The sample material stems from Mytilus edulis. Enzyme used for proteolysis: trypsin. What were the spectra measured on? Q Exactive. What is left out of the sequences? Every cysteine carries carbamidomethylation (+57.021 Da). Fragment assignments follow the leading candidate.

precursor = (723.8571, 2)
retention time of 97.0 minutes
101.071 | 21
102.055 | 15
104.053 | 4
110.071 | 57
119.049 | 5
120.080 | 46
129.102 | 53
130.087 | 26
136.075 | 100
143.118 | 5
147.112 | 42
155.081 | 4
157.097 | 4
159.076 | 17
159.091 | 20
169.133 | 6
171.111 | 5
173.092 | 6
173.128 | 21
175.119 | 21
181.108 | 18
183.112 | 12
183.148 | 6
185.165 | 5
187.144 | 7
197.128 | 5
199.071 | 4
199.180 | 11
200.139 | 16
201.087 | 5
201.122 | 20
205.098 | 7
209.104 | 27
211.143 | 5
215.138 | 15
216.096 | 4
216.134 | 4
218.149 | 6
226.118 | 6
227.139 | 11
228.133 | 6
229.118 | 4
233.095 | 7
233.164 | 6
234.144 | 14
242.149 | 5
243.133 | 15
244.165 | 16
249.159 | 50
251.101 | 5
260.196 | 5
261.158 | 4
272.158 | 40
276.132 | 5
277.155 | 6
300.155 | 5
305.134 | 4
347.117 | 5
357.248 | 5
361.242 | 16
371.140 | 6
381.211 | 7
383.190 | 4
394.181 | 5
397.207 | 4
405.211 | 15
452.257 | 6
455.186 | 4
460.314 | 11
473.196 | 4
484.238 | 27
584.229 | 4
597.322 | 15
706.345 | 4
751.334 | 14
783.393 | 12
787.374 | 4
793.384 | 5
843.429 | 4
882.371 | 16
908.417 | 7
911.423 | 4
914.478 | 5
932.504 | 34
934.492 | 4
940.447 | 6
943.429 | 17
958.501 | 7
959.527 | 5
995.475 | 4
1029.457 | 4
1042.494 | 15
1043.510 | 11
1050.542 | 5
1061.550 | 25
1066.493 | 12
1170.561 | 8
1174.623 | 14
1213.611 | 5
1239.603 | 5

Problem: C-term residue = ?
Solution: Residue: lysine (K).

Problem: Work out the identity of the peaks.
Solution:
* 101.071 = immonium Q
* 129.102 = y(1)-H2O
* 130.087 = y(1)-NH3
* 136.075 = immonium Y
* 147.112 = y(1)
* 159.091 = immonium W
* 216.134 = y(2)-H2O
* 234.144 = y(2)
* 249.159 = a(2)
* 277.155 = b(2)
* 397.207 = y(3)
* 405.211 = b(3)
* 484.238 = y(4)
* 597.322 = y(5)
* 783.393 = y(6)
* 943.429 = y(7)
* 1042.494 = y(8)
* 1170.561 = y(9)

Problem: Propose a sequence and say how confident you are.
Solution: YIQVCWISYSK (99%)

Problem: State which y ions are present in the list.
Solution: y1, y2, y3, y4, y5, y6, y7, y8 and y9.

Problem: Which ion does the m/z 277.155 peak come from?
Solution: The ion at m/z 277.155 is b(2), corresponding to the first 2 residues (YI), charge 1+.